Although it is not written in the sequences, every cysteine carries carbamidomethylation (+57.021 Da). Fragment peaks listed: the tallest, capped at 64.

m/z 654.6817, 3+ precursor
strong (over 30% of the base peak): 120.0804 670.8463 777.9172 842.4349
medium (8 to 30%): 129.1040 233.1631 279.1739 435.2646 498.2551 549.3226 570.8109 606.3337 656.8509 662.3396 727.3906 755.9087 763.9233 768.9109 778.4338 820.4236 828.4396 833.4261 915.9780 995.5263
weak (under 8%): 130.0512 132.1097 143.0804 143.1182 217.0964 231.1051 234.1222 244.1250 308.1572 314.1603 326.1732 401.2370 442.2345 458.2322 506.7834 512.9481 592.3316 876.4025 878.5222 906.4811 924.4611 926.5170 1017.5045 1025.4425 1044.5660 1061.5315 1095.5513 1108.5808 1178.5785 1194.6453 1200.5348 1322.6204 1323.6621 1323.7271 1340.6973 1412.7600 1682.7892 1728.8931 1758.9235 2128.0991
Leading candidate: DRLDRLTAAQAELTEFI
Match confidence: confident, 99%
Modifications: none; Theoretical neutral mass: 1961.0218 Da; Precursor mass error: +0.7 ppm; Bond coverage: 8 of 16
Marked peaks: imm(F) at 120.0804 | int(AA) at 143.0804 | y2 at 279.1739 | int(QAEL) at 442.2345 | b9^2+ at 506.7834 | b10^2+ at 570.8109 | b11^2+ at 606.3337 | b12-17^2+ at 662.3396 | b12^2+ at 670.8463 | b13^2+ at 727.3906 | b14-18^2+ at 768.9109 | b14^2+ at 777.9172 | b15-18^2+ at 833.4261 | b15^2+ at 842.4349 | b16^2+ at 915.9780 | b9-17 at 995.5263 | b11-17 at 1194.6453 | b12-17 at 1323.6621 | b12 at 1340.6973

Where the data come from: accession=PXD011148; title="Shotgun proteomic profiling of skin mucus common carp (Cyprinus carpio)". The sample comes from Cyprinus carpio. The sample: material: skin mucus; treatment: Ichthyophthirius multifiliis exposure by cohabitation; time: 9 days post-exposure; group: exposed 9 days. For digestion, trypsin was used. What were the spectra measured on? TripleTOF 5600.